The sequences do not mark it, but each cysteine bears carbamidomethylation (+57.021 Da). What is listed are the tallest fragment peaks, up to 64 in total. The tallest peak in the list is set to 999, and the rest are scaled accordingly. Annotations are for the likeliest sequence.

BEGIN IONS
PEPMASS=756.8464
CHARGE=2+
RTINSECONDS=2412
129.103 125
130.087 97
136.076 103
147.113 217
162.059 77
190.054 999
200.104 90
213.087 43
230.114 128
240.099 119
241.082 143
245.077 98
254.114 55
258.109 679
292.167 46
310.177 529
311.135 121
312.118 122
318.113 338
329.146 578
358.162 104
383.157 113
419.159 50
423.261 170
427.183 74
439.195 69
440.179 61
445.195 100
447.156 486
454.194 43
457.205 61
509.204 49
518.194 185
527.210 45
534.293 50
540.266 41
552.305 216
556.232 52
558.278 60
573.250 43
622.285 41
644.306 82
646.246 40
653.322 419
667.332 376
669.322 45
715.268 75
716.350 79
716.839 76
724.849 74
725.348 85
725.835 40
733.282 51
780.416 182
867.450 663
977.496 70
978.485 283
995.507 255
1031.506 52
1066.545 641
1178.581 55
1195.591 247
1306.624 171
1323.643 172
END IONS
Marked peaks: 129.10 = y1-H2O; 130.09 = y1-NH3; 136.08 = imm. Y; 147.11 = y1; 162.06 = a1; 190.05 = b1; 200.10 = internal AQ; 230.11 = internal QE-CO; 240.10 = internal QE-H2O; 245.08 = internal DE; 254.11 = b2-CH4SO; 258.11 = internal QE; 292.17 = y2-H2O; 310.18 = y2; 311.14 = internal QEA-H2O; 318.11 = b2; 329.15 = internal QEA; 358.16 = internal IDE; 383.16 = b3-CH4SO; 419.16 = a3; 423.26 = y3; 445.20 = internal SIDE; 447.16 = b3; 454.19 = b4-CH4SO; 457.21 = internal QEAQ; 518.19 = b4; 534.29 = y4-H2O; 552.31 = y4; 646.25 = b5; 653.32 = y11-H2O++; 667.33 = y5; 715.27 = b6-H2O; 724.85 = precursor-CH4SO++; 725.35 = precursor-CH4SO++ iso1; 733.28 = b6; 780.42 = y6; 867.45 = y7; 977.50 = y8-H2O; 978.49 = y8-NH3; 995.51 = y8; 1066.55 = y9; 1195.59 = y10; 1306.62 = y11-NH3; 1323.64 = y11
Peptide candidates: {"(+42.01)-M(+15.99)QEAQSIDEIYK": 0.99}
Modifications: acetylation on the N-terminus and oxidation on M1; Formula: C64H101N15O25S; Backbone bonds with an ion: 11 of 11; Organism: Homo sapiens; Neutral mass: 1511.678 Da

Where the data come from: Derived from Homo sapiens. Dissociation method: HCD.